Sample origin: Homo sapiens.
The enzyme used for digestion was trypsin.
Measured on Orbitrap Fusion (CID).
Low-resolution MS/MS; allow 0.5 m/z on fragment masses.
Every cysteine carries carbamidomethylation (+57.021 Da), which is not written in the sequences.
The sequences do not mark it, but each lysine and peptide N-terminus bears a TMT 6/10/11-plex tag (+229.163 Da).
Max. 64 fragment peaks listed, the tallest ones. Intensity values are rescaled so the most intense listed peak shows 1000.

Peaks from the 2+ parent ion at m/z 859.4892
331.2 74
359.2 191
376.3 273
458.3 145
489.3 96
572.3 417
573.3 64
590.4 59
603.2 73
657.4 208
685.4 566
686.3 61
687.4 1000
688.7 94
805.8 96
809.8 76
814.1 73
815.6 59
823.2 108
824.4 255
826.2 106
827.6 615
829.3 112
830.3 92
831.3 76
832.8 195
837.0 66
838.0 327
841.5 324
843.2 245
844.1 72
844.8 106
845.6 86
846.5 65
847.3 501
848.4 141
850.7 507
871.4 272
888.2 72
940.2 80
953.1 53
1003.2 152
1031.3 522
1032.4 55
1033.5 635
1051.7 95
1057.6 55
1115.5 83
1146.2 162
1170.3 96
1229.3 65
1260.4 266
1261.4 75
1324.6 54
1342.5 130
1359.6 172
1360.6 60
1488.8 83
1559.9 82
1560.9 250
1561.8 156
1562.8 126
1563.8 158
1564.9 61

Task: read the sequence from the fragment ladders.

The precursor appears at m/z 859.4892 with charge 2+; its neutral mass is 1716.964 Da.

y series, C-terminal residue first, counted from water plus a proton (19.018):
y1 376.3: +357.3 = K(+229.16)
y2 489.3: +113.0 = L/I
y3 590.4: +101.1 = T
y4 687.4: +97.0 = P
y5 847.3: +159.9 = C(+57.02)
y6 1033.5: +186.2 = W
y8 1260.4: +226.9 = tentatively A + R, or L/I + N, or Q + V, order unknown
y9 1359.6: +99.2 = V
Delta mass, final y ion to intact peptide (MH+): 358.4 = E with the terminal +229.16

With a proton (1.007) as the starting point, the b ladder from the N-terminus reads:
b1 359.2: +358.2 = E with the terminal +229.16
b2 458.3: +99.1 = V
b3 572.3: +114.0 = N
b4 685.4: +113.1 = L/I
b5 871.4: +186.0 = W
b6 1031.3: +159.9 = C(+57.02)
b 1342.5: +311.2 = a gap, left open
The last b ion falls 357.5 short of MH+ minus water, which corresponds to K(+229.16)

The peptide matched here is EVNLWCPTLK; its mass is calculated as 1716.964 Da. Note that the steps do not separate L from I.

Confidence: 0.99
Matched peaks:
331.2,a1
359.2,b1
376.3,y1
458.3,b2
489.3,y2
572.3,b3
590.4,y3
657.4,a4
685.4,b4
686.3,b4 isotope
687.4,y4
847.3,y5
848.4,y5 isotope
850.7,p-H2O^2
871.4,b5
1031.3,b6
1032.4,b6 isotope
1033.5,y6
1260.4,y8
1261.4,y8 isotope
1324.6,b9-H2O
1342.5,b9
1359.6,y9
1360.6,y9 isotope